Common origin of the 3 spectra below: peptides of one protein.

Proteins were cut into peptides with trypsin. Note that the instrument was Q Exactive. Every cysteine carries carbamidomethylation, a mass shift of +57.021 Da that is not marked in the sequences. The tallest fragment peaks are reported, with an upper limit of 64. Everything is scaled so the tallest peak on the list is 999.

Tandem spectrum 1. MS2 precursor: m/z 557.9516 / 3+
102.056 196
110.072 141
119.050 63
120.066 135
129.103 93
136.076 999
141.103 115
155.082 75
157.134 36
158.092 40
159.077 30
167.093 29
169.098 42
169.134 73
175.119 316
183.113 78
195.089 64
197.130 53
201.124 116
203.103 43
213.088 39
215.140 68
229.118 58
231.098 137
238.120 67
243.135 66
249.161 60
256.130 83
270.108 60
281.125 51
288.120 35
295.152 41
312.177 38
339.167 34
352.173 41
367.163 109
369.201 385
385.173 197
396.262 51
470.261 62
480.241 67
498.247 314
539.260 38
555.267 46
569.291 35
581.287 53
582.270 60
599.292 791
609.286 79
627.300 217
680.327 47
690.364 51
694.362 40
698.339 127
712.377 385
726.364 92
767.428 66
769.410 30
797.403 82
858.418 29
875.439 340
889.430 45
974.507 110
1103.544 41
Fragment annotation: imm. E 102.056 | imm. H 110.072 | imm. Y 136.076 | a2 141.103 | PG internal 155.082 | y1-NH3 158.092 | GT internal 159.077 | GH-CO internal 167.093 | b2 169.098 | y1 175.119 | GH internal 195.089 | LT-H2O internal 197.130 | EV-CO internal 201.124 | TE-CO internal 203.103 | TE-H2O internal 213.088 | LT internal 215.140 | EV internal 229.118 | TE internal 231.098 | PGT-H2O internal 238.120 | EL internal 243.135 | PGT internal 256.130 | GTE-H2O internal 270.108 | GTE internal 288.120 | y2-NH3 295.152 | y2 312.177 | y3-NH3 352.173 | y3 369.201 | PGTE internal 385.173 | y4-H2O 480.241 | y4 498.247 | b6 569.291 | y5-H2O 581.287 | y5-NH3 582.270 | y5 599.292 | PGTELE internal 627.300 | b7-H2O 680.327 | y6-H2O 694.362 | b7 698.339 | y6 712.377 | a8 769.410 | b8 797.403 | y7-NH3 858.418 | y7 875.439 | y8 974.507 | y9 1103.544
Match: APGTELEVYLTEGHR
Match confidence: 99%
Lower-ranked matches: none

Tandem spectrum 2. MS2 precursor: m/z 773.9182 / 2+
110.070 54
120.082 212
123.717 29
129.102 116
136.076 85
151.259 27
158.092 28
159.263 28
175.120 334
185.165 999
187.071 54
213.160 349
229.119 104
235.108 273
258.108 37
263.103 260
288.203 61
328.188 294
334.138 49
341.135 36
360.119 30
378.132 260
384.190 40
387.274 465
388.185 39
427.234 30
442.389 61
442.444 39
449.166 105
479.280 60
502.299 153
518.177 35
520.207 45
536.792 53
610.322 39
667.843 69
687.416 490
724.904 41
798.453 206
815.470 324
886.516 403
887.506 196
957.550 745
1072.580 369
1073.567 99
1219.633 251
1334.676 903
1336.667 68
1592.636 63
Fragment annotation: imm. F 120.082 | y1-NH3 158.092 | y1 175.120 | a2 185.165 | DA internal 187.071 | b2 213.160 | ID internal 229.119 | DF-CO internal 235.108 | DAA internal 258.108 | DF internal 263.103 | y2 288.203 | b3 328.188 | FDA internal 334.138 | DFD internal 378.132 | y3 387.274 | DFDA internal 449.166 | y9²⁺ 479.280 | y4 502.299 | y10²⁺ 536.792 | y11²⁺ 610.322 | y12²⁺ 667.843 | y6 687.416 | y7-NH3 798.453 | y7 815.470 | y8 886.516 | y9 957.550 | y10 1072.580 | y11 1219.633 | y12 1334.676
Match: VIDFDAAQGKDVLR
Match confidence: 99%
Lower-ranked matches: none

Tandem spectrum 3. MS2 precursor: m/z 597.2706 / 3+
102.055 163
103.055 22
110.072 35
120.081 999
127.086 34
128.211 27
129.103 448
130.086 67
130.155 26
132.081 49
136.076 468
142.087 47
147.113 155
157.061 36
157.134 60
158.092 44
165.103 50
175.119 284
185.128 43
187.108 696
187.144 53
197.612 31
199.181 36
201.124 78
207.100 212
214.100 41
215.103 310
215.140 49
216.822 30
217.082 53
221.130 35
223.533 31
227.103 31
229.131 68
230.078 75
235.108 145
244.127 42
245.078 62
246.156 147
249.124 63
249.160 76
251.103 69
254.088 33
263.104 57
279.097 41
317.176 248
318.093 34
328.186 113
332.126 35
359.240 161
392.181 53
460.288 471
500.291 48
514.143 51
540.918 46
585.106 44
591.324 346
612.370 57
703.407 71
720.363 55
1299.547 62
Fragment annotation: imm. E 102.055 | imm. F 120.081 | imm. Y 136.076 | LA-CO internal 157.134 | y1-NH3 158.092 | y1 175.119 | LA internal 185.128 | a2 187.108 | TL-CO internal 187.144 | b2 215.103 | TL internal 215.140 | DE-CO internal 217.082 | y2-NH3 229.131 | FS internal 235.108 | DE internal 245.078 | y2 246.156 | YD-CO internal 251.103 | DF internal 263.104 | YD internal 279.097 | SDD internal 318.093 | b3 328.186 | y3 359.240 | IYD internal 392.181 | y4 460.288 | y5 591.324 | y6 720.363 | y11 1299.547
Match: DVIYDFSDDEMTLAR
Match confidence: 99%
Lower-ranked matches: none

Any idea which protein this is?
Aminopeptidase (FUT82_05880, A0A0B7GV72, Treponema phagedenis).

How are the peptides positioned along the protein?
DVIYDFSDDEMTLAR (52-66), APGTELEVYLTEGHR (212-226), VIDFDAAQGKDVLR (287-300).

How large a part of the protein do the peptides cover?
covered=44; length=408 residues; coverage=11%